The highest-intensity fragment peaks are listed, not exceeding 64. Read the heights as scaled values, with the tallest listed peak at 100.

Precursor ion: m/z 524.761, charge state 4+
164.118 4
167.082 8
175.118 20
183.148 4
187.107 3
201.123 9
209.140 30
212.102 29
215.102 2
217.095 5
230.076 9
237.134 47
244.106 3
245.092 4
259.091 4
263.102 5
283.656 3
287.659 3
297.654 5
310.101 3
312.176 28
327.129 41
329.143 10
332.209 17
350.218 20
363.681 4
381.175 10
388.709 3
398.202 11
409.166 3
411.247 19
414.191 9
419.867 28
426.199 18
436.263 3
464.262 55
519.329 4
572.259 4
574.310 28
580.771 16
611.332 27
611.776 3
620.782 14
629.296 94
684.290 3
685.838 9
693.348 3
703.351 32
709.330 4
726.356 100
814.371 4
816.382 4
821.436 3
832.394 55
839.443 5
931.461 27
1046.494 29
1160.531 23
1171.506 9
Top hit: HVINFDLPNDVEEYVHR - 99%
Modifications: none; Theoretical neutral mass: 2095.0123 Da; Intensity explained: 89%; Cleavages seen: 15 of 16; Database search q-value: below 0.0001; Source protein: RNA helicase (NEZAVI_LOCUS8454, A0A9P0HBF6); Organism: Nezara viridula; Precursor neutral mass: 2095.015 Da; Residues the ladder does not order: H1-V2
Interpreted peaks: 726.356 b6, 629.296 y10^2+, 832.394 y6, 464.262 b4, 237.134 b2, 327.129 PND internal, 703.351 y5, 209.140 a2, 1046.494 y8, 212.102 PN internal, 574.310 y4, 419.867 y10^3+, 312.176 y2, 931.461 y7, 611.332 b5, 1160.531 y9, 350.218 b3, 175.118 y1, 411.247 y3, 426.199 PNDV internal, 332.209 b3-H2O, 580.771 y9^2+, 620.782 y10-NH3^2+, 329.143 NDV internal, 230.076 ND internal, 685.838 y11^2+, 263.102 FD internal, 839.443 b7, 297.654 b5-NH3^2+, 709.330 b6-NH3, 363.681 b6^2+, 572.259 y9-NH3^2+, 259.091 EE internal, 187.107 DV-CO internal, 821.436 b7-H2O, 436.263 a4, 287.659 y4^2+, 215.102 DV internal

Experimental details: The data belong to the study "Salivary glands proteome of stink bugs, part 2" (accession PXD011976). Species sampled: Nezara viridula. Experimental condition: material: salivary glands; sex and stage: mature female; extract: soluble protein extract, trypsin digest. Cleaved with trypsin. The experiment used Q Exactive Plus as its mass spectrometer.